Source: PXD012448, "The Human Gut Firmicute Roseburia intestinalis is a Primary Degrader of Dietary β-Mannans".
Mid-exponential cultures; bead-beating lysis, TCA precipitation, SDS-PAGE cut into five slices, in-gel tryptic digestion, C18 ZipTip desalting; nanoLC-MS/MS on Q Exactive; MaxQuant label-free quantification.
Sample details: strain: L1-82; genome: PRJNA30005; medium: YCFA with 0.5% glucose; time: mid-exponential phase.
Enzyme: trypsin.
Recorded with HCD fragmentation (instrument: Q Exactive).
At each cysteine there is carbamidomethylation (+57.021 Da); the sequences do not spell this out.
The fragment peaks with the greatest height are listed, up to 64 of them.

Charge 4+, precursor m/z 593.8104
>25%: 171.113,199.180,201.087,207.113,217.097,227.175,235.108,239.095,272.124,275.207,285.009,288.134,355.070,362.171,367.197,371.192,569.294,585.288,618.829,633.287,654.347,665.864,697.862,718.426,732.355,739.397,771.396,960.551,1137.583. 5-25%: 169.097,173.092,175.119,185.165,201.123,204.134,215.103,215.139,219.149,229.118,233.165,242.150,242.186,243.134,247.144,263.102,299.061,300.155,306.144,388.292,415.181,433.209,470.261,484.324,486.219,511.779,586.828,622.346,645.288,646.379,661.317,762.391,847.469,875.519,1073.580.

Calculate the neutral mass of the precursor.
With 1.00728 as the proton mass, (m/z − 1.00728) × 4 = 2371.212 Da.

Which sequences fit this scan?
VAAEVDFVFSAVDM[Oxidation]TKEEIKK
Match probability: 99%
Competing matches: none close

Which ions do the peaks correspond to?
- 275.207: y2
- 388.292: y3
- 646.379: y5
- 875.519: y7
- 511.779: y8^2
- 1137.583: y9
- 569.294: y9^2
- 618.829: y10^2
- 654.347: y11^2
- 697.862: y12^2
- 771.396: y13^2
- 171.113: b2
- 242.150: b3
- 371.192: b4
- 470.261: b5
- 585.288: b6
- 732.355: b7
- 1073.580: y9-CH4SO
- 586.828: y10-CH4SO^2
- 622.346: y11-CH4SO^2
- 665.864: y12-CH4SO^2
- 739.397: y13-CH4SO^2
- 762.391: y13-H2O^2
- 272.124: internal AAE
- 288.134: internal FSA-H2O
- 300.155: internal AEV
- 306.144: internal FSA
- 362.171: internal VDF
- 415.181: internal AEVD

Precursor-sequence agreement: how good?
We calculate m/z 593.8068, so the error is +6.1 ppm.

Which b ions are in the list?
b2, b3, b4, b5, b6 and b7.

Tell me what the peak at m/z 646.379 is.
The peak at m/z 646.379 is assigned to y5, which represents the last 5 residues (EEIKK), charge 1+.